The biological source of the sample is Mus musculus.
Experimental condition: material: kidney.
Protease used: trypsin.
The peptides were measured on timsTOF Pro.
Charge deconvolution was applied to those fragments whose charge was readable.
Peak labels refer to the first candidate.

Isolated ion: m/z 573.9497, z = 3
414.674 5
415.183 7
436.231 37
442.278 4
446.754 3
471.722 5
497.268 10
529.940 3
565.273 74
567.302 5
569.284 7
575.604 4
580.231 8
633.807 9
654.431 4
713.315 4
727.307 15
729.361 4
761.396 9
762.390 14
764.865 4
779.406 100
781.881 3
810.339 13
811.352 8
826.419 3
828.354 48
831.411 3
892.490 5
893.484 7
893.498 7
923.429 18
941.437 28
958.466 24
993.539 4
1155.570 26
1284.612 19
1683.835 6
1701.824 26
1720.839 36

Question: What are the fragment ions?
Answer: 436.231 is y3 +FNR; 565.273 is y4 +E; 779.406 is y5 +K[hydroxyisobutyryl]; 892.490 is y6 +L; 446.754 is y6(2+); 993.539 is y7 +T; 497.268 is y7(2+); 580.231 is b5; 727.307 is b6 +F; 828.354 is b7 +T; 941.437 is b8 +L; 1155.570 is b9 +K[hydroxyisobutyryl]; 1284.612 is b10 +E; 761.396 is y5-H2O; 810.339 is b7-H2O; 923.429 is b8-H2O; 569.284 is b9-H2O(2+); 633.807 is b10-H2O(2+)

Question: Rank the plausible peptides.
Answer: DPHTEFTLK[hydroxyisobutyryl]EFNR (strong)

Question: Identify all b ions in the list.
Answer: b5, b6, b7, b8, b9 and b10.

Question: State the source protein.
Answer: Collagen alpha-1(XII) chain (Col12a1, Q60847), residues 487 to 499.

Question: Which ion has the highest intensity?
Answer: At m/z 779.406 the ion is y5, which denotes the last 5 residues (KEFNR), charge 1+.

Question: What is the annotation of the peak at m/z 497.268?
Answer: m/z 497.268 = y7(2+); the last 7 residues (TLKEFNR), charge 2+.